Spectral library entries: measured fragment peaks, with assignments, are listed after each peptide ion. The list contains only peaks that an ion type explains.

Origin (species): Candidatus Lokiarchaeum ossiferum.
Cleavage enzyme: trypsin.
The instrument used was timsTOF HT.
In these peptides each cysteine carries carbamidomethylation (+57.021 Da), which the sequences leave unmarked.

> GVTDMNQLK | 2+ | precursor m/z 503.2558
260.194 40 y(2)
355.159 26 b(4)-H2O
371.225 56 y(3)-NH3
373.168 25 b(4)
388.252 24 y(3)
425.211 61 y(7)++
462.163 43 internal TDMN
465.738 34 y(8)-H2O++
494.248 149 p-H2O++
633.339 493 y(5)
728.311 21 b(7)-H2O
748.368 604 y(6)
831.411 42 y(7)-H2O
832.392 47 y(7)-NH3
849.415 999 y(7)
Confidence: firm, 98%

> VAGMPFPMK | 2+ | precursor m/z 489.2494
228.134 150 b(3)
375.205 464 y(3)
504.264 67 y(4)-H2O
619.327 999 y(5)
750.366 41 y(6)
807.394 665 y(7)
878.429 838 y(8)
Confidence: firm, 99%

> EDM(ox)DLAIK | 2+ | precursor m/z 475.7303
260.201 210 y(2)
331.232 999 y(3)
374.104 332 b(3)-H2O
489.125 664 b(4)-H2O
559.336 699 y(5)
602.210 369 b(5)-H2O
706.385 410 y(6)
757.405 203 y(7)-CH4SO
821.408 362 y(7)
Confidence: firm, 98%